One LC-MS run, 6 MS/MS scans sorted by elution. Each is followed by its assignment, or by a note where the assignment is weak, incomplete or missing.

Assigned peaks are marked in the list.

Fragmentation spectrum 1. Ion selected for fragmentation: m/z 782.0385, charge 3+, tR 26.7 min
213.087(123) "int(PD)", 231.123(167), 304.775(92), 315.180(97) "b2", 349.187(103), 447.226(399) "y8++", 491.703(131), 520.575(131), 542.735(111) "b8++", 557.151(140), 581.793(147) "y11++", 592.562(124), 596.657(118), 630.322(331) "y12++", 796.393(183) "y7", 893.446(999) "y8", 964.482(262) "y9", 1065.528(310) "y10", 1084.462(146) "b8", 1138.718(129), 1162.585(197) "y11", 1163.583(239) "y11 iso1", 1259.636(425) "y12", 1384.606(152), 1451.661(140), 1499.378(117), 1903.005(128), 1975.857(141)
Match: WKHPDPYC(cam)PPTAPGGSKYER at M+1
Reliability: probable
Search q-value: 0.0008 | Measured neutral mass: 2343.094 Da (M+1 peak)

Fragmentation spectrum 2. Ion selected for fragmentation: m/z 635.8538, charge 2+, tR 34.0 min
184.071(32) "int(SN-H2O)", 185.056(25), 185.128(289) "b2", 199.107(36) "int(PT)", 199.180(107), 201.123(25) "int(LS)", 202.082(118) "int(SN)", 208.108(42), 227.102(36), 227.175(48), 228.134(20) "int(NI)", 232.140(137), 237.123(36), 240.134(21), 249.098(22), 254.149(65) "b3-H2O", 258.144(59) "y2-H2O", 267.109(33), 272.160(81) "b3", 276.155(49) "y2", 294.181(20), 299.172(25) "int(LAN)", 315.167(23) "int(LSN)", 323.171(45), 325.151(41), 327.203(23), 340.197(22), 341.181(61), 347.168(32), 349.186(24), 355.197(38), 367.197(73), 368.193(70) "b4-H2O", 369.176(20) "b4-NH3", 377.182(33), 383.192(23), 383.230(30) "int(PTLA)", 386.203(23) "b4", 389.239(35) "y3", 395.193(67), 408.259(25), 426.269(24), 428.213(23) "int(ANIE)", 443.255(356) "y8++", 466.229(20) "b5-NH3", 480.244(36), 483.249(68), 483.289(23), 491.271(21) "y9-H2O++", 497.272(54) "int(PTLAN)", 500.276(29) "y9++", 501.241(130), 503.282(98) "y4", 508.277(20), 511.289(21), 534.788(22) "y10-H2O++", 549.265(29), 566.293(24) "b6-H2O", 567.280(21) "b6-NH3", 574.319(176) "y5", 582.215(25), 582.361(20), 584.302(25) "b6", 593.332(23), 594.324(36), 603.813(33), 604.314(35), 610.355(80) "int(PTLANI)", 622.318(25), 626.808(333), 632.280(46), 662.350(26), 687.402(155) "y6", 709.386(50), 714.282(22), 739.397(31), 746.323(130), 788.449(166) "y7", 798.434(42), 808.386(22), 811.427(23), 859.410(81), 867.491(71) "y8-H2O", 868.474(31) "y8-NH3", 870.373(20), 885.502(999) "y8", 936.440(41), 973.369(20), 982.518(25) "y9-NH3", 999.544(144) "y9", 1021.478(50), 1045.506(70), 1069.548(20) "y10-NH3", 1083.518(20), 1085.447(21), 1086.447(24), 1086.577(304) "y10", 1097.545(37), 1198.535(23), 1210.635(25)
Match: ALSNPTLANIEK
Reliability: secure
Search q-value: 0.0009 | Measured neutral mass: 1269.693 Da

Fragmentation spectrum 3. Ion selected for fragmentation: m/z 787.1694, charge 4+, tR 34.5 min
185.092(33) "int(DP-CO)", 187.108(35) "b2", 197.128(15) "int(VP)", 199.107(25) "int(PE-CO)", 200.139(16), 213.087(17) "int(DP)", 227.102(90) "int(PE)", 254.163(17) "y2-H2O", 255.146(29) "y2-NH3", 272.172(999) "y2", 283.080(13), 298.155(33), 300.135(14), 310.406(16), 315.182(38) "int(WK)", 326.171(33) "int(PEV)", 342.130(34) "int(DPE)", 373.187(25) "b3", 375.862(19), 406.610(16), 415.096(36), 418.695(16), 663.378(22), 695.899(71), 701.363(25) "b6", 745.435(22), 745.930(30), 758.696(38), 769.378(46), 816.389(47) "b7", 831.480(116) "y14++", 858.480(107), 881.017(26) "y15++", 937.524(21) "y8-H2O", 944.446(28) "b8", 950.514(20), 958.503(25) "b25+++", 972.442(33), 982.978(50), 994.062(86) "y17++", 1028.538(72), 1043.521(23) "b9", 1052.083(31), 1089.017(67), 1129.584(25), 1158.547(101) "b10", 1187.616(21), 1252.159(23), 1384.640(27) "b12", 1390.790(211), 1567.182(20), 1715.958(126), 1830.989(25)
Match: SVWKEADQVDPEVPEKVRPKPIVMDPR at M+1
Reliability: probable
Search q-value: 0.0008 | Measured neutral mass: 3144.648 Da (M+1 peak)

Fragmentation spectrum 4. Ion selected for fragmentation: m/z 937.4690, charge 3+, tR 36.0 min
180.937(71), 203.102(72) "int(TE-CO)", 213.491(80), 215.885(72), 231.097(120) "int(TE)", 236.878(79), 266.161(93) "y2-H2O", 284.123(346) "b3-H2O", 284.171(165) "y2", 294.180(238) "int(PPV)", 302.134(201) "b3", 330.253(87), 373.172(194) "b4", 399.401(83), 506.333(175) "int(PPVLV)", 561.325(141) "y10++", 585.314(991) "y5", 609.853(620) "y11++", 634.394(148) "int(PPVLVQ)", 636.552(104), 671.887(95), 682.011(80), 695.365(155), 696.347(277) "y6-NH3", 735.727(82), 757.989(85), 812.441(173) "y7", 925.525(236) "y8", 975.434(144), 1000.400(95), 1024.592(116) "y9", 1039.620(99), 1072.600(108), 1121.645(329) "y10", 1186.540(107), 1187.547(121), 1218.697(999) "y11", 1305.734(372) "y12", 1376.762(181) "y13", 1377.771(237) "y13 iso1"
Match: ATEASTSSQQTENVASPPVLVQPGFHK
Reliability: probable
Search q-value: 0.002 | Measured neutral mass: 2809.385 Da

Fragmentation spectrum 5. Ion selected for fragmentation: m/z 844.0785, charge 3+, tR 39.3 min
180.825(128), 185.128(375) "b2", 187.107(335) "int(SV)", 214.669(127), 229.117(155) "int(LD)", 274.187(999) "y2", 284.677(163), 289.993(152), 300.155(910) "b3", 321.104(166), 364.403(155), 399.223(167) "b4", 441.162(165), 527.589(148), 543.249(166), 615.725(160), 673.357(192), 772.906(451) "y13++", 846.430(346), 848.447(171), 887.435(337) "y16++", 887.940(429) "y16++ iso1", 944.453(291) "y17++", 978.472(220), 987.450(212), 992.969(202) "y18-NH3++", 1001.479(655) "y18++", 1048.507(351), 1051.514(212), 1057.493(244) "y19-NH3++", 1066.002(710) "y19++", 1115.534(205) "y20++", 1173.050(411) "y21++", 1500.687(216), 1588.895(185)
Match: ALDVENNGGDSINSVQREIEDVR at M+1
Reliability: probable
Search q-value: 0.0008 | Measured neutral mass: 2529.214 Da (M+1 peak)

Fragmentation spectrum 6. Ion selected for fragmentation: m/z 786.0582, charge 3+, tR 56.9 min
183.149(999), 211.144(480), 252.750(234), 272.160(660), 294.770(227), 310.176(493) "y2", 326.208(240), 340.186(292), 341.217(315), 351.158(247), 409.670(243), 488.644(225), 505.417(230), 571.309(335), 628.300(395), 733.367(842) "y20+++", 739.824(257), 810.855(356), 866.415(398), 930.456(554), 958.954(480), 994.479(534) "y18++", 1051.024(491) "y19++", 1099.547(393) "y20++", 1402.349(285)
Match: SAPIETADGVQEIEAALVTLYK with a calcium ion in place of two protons (+37.947 Da) (unlocalised)
Reliability: uncertain
Measured neutral mass: 2355.153 Da

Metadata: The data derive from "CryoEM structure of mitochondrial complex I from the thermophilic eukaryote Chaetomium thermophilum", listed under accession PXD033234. The sample material stems from Thermochaetoides thermophila. Mitochondrial complex I was purified from the thermophilic fungus Chaetomium thermophilum for a cryo-EM structure study. A single proteomic run checks the protein composition of the purified complex. For digestion, trypsin was used. Data were collected with HCD fragmentation on Orbitrap Fusion Lumos.